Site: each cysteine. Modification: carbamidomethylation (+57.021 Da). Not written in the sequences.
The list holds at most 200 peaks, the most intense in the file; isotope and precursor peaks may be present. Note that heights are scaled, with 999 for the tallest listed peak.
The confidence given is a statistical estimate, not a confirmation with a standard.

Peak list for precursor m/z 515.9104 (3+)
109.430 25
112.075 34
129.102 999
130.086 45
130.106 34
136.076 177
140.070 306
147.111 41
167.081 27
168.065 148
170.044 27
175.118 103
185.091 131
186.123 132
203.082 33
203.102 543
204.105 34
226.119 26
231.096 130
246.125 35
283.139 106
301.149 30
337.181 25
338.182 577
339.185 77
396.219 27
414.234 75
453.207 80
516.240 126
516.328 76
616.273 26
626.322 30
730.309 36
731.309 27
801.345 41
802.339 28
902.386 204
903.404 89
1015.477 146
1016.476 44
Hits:
* TEDGKLTANYDYR (0.99)
Mods: none; Formula: C66H100N18O25; Backbone bonds with an ion: 9 of 12; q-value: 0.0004; Observed mass: 1544.709 Da
Labelled peaks: 175.118: y_1, 338.182: y_2, 453.207: y_3, 616.273: y_4, 730.309: y_5, 801.345: y_6, 902.386: y_7, 1015.477: y_8, 231.096: b_2, 626.322: b_6-H2O, 203.102: a_2, 186.123: int(GK), 301.149: int(DGK), 414.234: int(DGKL), 136.076: immonium Y, 204.105: a_2 iso1, 339.185: y_2 iso1, 731.309: y_5 iso1, 1016.476: y_8 iso1

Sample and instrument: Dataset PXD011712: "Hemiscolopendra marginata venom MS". Source organism: Hemiscolopendra marginata. Experimental condition: material: whole venom; treatment: spiked with E. coli protein standards. Digest: trypsin. Acquisition was done on Q Exactive.